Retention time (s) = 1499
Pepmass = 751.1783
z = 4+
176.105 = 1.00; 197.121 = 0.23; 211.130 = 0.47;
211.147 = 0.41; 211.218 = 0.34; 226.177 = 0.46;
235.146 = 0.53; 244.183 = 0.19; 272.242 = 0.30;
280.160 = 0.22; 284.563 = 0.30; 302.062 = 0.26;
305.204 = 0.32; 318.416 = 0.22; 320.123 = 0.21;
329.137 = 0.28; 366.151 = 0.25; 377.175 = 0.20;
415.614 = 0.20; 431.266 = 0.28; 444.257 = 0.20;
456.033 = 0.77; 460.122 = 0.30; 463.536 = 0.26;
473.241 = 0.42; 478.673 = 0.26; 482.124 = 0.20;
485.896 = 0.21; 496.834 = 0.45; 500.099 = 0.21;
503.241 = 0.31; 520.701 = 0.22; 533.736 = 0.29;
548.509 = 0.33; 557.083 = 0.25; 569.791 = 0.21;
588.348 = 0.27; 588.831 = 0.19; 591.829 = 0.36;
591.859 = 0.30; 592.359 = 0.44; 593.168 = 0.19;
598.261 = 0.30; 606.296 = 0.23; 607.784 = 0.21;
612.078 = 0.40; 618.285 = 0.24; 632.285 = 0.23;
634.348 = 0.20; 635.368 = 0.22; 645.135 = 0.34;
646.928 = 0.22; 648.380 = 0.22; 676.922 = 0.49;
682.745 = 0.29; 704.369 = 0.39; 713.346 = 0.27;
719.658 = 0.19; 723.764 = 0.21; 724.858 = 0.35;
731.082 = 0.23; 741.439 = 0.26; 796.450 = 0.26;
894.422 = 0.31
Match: YVNLEGFAQPVAVFLGIPFAKPPLGSLR with an M+1 precursor - 0.60 or TLPLRSTPLPSPAPSLFRPSLASLRGGGR - 0.10
Different peptides fit this precursor.
Fragment assignments for the first candidate:
a2: 235.146
b3: 377.175
b4-NH3: 473.241
y11++: 591.859
y11++ isotope: 592.359
y12++: 648.380
y13++: 676.922
b8: 894.422

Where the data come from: Protein digestion was performed with trypsin. Fragmented by CID.